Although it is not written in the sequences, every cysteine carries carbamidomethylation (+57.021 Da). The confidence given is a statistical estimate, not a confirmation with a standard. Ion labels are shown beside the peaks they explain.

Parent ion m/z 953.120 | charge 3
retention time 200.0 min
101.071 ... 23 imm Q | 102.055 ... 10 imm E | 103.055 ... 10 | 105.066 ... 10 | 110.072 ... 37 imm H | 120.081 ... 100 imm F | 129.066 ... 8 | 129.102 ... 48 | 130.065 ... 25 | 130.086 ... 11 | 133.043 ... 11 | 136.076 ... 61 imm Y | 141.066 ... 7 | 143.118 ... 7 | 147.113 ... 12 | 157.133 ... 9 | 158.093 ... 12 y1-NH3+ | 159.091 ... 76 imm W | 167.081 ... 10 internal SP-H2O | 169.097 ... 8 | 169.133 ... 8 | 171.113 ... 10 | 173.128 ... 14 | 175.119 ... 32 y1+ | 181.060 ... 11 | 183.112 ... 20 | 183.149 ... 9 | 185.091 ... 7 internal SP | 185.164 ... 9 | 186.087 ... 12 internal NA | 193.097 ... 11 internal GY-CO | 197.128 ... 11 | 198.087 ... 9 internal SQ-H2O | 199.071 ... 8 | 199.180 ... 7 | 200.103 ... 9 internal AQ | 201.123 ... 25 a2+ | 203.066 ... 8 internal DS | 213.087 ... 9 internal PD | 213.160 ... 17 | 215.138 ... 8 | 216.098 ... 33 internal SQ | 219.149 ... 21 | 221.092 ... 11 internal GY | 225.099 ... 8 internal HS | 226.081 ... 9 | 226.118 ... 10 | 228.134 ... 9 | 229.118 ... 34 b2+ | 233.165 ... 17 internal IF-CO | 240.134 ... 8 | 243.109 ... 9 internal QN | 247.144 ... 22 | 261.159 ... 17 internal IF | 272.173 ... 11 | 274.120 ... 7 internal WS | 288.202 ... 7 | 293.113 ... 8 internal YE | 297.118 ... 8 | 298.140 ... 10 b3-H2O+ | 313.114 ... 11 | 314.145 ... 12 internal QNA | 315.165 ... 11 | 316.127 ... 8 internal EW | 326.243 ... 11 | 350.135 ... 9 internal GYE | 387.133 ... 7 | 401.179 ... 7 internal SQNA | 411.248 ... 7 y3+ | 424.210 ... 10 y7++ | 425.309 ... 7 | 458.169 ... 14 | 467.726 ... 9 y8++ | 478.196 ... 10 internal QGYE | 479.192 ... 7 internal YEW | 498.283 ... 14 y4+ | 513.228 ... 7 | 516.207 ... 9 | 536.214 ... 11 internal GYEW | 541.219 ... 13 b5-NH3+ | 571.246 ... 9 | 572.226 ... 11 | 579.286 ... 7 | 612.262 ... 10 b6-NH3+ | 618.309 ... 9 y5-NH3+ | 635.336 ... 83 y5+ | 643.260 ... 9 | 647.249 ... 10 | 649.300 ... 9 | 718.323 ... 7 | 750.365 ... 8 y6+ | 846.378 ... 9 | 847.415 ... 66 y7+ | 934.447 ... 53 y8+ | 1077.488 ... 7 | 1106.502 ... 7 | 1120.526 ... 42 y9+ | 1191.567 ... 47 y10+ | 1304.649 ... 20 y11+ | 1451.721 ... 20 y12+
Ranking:
- LDSQNAQGYEWIFIAWSPDHSHVR via the M+1 peak, 0.75
- LDSQN(+0.98)AQGYEWIFIAWSPDHSHVR, 0.10
- LDSQNAQ(+0.98)GYEWIFIAWSPDHSHVR, 0.05
Source protein: Twinfilin-1 (TWF1, Q12792)
Neutral mass: 2856.338 Da (M+1 peak)

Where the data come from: The material is from Homo sapiens. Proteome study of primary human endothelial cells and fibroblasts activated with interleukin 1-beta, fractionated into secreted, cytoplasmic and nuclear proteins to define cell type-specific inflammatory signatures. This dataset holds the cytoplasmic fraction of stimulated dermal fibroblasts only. Conditions of this sample: material: primary fibroblasts; treatment: interleukin 1-beta; extract: cytoplasmic fraction; method: Q Exactive, data-dependent, label-free. The proteins were cleaved with trypsin. Acquired with HCD fragmentation.